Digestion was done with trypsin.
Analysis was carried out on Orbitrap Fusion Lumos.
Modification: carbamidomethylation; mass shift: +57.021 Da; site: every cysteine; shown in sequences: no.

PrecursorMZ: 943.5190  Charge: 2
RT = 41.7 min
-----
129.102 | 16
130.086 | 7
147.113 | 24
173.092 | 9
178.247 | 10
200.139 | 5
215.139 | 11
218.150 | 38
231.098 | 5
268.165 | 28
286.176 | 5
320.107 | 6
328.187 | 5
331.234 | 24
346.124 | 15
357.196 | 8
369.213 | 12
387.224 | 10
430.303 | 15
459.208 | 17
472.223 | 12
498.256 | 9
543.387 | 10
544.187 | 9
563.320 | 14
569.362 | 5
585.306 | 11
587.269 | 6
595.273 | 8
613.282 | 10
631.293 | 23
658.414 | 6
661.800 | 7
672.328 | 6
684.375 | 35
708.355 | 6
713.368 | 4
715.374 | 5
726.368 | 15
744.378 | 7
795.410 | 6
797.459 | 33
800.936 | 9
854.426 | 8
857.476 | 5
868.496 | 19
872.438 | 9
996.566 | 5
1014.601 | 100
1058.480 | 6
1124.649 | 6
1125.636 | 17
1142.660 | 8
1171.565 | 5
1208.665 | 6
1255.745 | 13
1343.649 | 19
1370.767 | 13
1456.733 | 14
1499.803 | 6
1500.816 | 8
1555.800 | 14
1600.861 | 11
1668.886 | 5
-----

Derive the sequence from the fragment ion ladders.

Precursor at m/z 943.5190 and 2+, hence neutral mass 1885.023 Da.

The y series goes from the C-terminus, and its starting value is water plus a proton (19.018):
y1 147.113: +128.095 = K
y2 218.150: +71.037 = A
y3 331.234: +113.084 = L/I
y4 430.303: +99.069 = V
y5 543.387: +113.084 = L/I
y6 658.414: +115.027 = D
y? 1014.601: +356.187 = a gap of unknown composition
y? 1142.660: +128.059 = Q
y? 1255.745: +113.085 = L/I
y? 1370.767: +115.022 = D
y? 1499.803: +129.036 = E
y? 1600.861: +101.058 = T
The whole peptide (MH+) lies 285.17 above the last y ion, matching a gap of unknown composition

Starting from a proton (1.007), the b series reads from the N-terminus:
b2 173.092: +172.085 = possibly A + T
b3 286.176: +113.084 = L/I
b4 387.224: +101.048 = T
b6 631.293: +244.069 = possibly D + E, or M(+15.99) + P
b7 744.378: +113.085 = L/I
b8 872.438: +128.060 = Q
b? 1343.649: +471.211 = a gap of unknown composition
b? 1456.733: +113.084 = L/I
b? 1555.800: +99.067 = V
b? 1668.886: +113.086 = L/I
Difference between MH+ less water and the last b ion: 199.13 = possibly A + K

Together the steps give [gap 172.085]LTEDLQ[gap 356.187]DLVLAK, with each open stretch written as its mass. I and L are not distinguished.

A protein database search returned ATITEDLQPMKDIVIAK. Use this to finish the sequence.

- AT: calculated 172.085, observed 172.085
- PMK: calculated 356.188, observed 356.187
Total: 1885.023 Da calculated, 1885.023 Da from the precursor.

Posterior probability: 99%
Fragment matches: y1+ = 147.113, y2+ = 218.150, y3+ = 331.234, y4+ = 430.303, y5+ = 543.387, y6+ = 658.414, y9+ = 1014.601, y10+ = 1142.660, y11+ = 1255.745, y12+ = 1370.767, y13+ = 1499.803, y14+ = 1600.861, y14++ = 800.936, y15++ = 857.476, b2+ = 173.092, b3+ = 286.176, b4+ = 387.224, b6+ = 631.293, b7+ = 744.378, b8+ = 872.438, b12+ = 1343.649, b12++ = 672.328, b13+ = 1456.733, b14+ = 1555.800, b15+ = 1668.886, y1-H2O+ = 129.102, y1-NH3+ = 130.086, y2-H2O+ = 200.139, y10-H2O+ = 1124.649, y10-NH3+ = 1125.636, y10-NH3++ = 563.320, b3-H2O+ = 268.165, b4-H2O+ = 369.213, b5-H2O+ = 498.256, b6-H2O+ = 613.282, b7-H2O+ = 726.368, b8-H2O+ = 854.426, int. TI = 215.139, int. TE = 231.098, int. DIV = 328.187, int. TED = 346.124, int. PMK = 357.196, int. ITED = 459.208, int. PMKD = 472.223, int. PMKDI = 585.306, int. PMKDIV = 684.375, y13+ iso1 = 1500.816